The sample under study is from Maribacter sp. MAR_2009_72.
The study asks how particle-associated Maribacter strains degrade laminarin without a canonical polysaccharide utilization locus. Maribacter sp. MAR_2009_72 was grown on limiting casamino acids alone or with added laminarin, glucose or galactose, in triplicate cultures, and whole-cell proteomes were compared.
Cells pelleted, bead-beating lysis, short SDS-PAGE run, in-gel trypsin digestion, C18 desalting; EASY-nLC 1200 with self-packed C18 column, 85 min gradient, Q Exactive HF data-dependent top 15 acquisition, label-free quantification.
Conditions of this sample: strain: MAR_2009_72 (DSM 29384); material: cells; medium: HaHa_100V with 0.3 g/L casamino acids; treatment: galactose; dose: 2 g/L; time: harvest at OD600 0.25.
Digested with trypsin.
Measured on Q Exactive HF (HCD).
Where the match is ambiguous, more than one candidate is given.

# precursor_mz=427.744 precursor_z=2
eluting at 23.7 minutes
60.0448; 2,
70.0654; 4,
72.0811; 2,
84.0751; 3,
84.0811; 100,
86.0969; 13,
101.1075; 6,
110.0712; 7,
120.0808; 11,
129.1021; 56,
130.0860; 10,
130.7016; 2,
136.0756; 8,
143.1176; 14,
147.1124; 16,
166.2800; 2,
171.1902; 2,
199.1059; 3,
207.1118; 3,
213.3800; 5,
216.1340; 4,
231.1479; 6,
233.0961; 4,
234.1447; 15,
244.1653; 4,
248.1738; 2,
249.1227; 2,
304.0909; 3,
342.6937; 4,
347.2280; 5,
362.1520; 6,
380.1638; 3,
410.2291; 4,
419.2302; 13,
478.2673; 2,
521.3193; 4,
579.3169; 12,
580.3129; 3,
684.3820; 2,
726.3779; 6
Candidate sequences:
1) KFTMLSK, 99%
Mods: none
Molecular formula: C39H67N9O10S
Cleavages seen: 6 of 6
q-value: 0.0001
Measured neutral mass: 853.473 Da
Annotated peaks: 84.0811 immonium K-NH3, 129.1021 y1-H2O, 147.1124 y1, 234.1447 y2, 419.2302 precursor-NH3^2, 86.0969 immonium L/I, 579.3169 y5, 120.0808 immonium F, 130.0860 y1-NH3, 101.1075 a1, 362.1520 FTM-H2O internal, 726.3779 y6, 347.2280 y3, 216.1340 y2-H2O, 380.1638 FTM internal, 60.0448 immonium S, 248.1738 a2, 478.2673 y4